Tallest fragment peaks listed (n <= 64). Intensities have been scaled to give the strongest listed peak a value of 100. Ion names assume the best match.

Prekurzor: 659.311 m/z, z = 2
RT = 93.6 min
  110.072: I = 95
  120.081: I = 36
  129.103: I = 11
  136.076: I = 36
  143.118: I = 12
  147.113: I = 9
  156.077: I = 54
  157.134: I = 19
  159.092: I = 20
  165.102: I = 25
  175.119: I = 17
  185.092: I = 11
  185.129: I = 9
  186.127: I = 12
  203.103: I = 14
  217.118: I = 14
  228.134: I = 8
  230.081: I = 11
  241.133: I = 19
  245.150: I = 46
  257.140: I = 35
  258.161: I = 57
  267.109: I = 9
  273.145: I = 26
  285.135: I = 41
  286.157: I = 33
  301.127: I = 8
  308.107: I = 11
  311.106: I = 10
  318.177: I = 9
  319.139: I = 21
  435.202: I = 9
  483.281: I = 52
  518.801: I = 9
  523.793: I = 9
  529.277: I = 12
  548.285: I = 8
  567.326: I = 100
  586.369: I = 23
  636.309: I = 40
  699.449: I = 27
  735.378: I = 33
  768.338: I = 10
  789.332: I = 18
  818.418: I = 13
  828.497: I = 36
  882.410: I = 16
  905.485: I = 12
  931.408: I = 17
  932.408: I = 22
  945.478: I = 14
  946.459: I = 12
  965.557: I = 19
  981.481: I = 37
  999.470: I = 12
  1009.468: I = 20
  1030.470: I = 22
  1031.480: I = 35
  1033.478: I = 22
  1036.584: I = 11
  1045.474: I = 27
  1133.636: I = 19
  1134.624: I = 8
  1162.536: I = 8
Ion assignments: 156.077 is y1 +H, 319.139 is y2 +Y, 529.277 is y4 +PL, 1033.478 is y9, 285.135 is b2 +HF, 789.332 is b7, 999.470 is b9 +PL, 1162.536 is b10 +Y, 301.127 is y2-H2O, 257.140 is a2, 110.072 is immonium H, 120.081 is immonium F, 136.076 is immonium Y
Candidates:
1. HFSISGC[Carbamidomethyl]PLYH - probable, 90%
Chemical formula: C60H84N16O16S | Theoretical neutral mass: 1316.5972 Da | Backbone bonds with an ion: 4 of 10 | Termini: one end was not made by the enzyme | Order not fixed by the main ion series: H1-F2, S3-C7, P8-L9

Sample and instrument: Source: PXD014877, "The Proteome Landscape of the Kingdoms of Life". Proteins were digested with trypsin. Spectra from Q Exactive, fragmentation method HCD.